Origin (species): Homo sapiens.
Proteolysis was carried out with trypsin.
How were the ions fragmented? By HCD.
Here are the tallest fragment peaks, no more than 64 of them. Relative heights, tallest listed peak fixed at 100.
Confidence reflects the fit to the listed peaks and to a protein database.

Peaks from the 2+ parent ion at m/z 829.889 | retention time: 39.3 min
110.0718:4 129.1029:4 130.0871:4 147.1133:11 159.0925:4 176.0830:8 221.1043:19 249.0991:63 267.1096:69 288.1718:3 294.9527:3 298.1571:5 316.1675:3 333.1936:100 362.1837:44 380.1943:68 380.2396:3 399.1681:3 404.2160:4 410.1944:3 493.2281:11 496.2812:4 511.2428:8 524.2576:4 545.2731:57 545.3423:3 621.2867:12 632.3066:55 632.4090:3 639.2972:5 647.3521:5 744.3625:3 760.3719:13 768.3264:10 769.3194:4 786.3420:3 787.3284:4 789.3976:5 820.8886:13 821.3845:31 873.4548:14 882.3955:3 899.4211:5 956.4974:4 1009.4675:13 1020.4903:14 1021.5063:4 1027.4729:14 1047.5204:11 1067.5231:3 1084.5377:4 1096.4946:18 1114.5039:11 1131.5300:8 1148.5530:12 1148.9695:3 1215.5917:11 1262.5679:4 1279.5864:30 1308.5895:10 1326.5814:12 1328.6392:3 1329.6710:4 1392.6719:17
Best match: EHIMQM(ox)LQSPDWK
Match confidence: 0.99
PTMs: oxidation on M6
Molecular formula: C72H111N19O22S2
Calculated monoisotopic mass: 1657.7592 Da
Protein: Ran-binding protein 6 (RANBP6, O60518)
Measured neutral mass: 1657.763 Da
Order taken from the database: E1-H2, P10-D11
Fragment matches: Imm-H at 110.0718 | y1-H2O at 129.1029 | y1-NH3 at 130.0871 | y1 at 147.1133 | Imm-W at 159.0925 | b2-H2O at 249.0991 | b2 at 267.1096 | y2-NH3 at 316.1675 | y2 at 333.1936 | b3-H2O at 362.1837 | b3 at 380.1943 | internal-PDW at 399.1681 | b4-H2O at 493.2281 | b4 at 511.2428 | y4 at 545.2731 | b5-H2O at 621.2867 | y5 at 632.3066 | b5 at 639.2972 | y6 at 760.3719 | b6-H2O at 768.3264 | b6 at 786.3420 | precursor-H2O++ at 820.8886 | precursor-NH3++ at 821.3845 | y7 at 873.4548 | b7-NH3 at 882.3955 | b7 at 899.4211 | b8-H2O at 1009.4675 | y8 at 1020.4903 | b8 at 1027.4729 | b9-H2O at 1096.4946 | b9 at 1114.5039 | y9-NH3 at 1131.5300 | y9 at 1148.5530 | y10-CH4SO at 1215.5917 | y10-NH3 at 1262.5679 | y10 at 1279.5864 | b11-H2O at 1308.5895 | b11 at 1326.5814 | y11 at 1392.6719